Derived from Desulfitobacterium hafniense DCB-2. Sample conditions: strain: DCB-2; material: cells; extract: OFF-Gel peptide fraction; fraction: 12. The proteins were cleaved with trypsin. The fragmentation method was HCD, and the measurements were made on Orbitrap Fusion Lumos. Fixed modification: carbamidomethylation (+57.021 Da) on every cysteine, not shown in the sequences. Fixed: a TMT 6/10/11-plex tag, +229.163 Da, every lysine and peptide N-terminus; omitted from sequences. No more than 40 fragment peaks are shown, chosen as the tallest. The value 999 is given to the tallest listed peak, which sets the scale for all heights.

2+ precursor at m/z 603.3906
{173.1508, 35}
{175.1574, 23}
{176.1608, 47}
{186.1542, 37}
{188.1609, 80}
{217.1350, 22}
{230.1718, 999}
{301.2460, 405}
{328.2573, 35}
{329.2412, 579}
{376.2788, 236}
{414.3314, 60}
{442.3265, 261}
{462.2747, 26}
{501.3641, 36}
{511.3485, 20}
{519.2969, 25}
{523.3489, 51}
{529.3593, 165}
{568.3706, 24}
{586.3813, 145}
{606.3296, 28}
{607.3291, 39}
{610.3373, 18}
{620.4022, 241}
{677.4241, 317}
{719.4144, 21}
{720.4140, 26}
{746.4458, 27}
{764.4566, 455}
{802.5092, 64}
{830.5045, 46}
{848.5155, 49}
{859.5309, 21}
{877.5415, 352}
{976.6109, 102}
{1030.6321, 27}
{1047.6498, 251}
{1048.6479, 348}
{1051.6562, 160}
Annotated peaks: 376.28 (y1+ +K); 523.35 (y2+ +F); 620.40 (y3+ +P); 677.42 (y4+ +G); 764.46 (y5+ +S); 877.54 (y6+ +I); 329.24 (b1+ +V); 442.33 (b2+ +I); 529.36 (b3+ +S); 586.38 (b4+ +G); 830.50 (b6+ +PF); 746.45 (y5-H2O+); 859.53 (y6-H2O+); 511.35 (b3-H2O+); 568.37 (b4-H2O+); 301.25 (a1+); 414.33 (a2+); 501.36 (a3+); 802.51 (a6+); 230.17 (whole tag)
Putative peptide: VISGPFK, 99%
PTMs: only the fixed ones | Chemical formula: C52[13C]8H98N10[15N]2O13 | Monoisotopic mass: 1204.7585 Da | Precursor error: +6.7 ppm | Share of listed intensity explained: 76% | Protein: Transcription termination/antitermination protein NusG (nusG, B8G1U9) | Species: Desulfitobacterium hafniense